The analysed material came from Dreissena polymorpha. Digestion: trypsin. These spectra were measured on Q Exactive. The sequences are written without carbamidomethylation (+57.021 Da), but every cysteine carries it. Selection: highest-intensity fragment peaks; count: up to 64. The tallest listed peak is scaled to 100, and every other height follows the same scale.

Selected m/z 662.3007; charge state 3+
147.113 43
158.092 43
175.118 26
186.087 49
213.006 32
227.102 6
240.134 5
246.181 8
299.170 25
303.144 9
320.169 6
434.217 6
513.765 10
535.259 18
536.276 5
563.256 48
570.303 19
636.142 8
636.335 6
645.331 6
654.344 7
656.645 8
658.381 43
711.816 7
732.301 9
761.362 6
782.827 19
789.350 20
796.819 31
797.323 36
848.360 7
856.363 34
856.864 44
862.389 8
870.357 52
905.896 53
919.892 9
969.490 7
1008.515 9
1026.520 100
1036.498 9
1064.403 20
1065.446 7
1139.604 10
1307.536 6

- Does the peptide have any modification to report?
  No, there is none to report.

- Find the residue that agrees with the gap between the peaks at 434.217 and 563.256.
  Spacing 129.039 -> glutamate (E), residue mass 129.043.

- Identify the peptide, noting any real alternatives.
  YRNEPECDENREFVK [confident, 99%]

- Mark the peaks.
  147.11 is y1, 246.18 is y2, 303.14 is b2-NH3, 320.17 is b2, 434.22 is b3, 535.26 is a4, 563.26 is b4, 711.82 is y11²⁺, 732.30 is b11²⁺, 789.35 is b6, 796.82 is b12²⁺, 797.32 is b12²⁺ iso1, 870.36 is b13²⁺, 919.89 is b14²⁺, 1036.50 is y8, 1064.40 is b8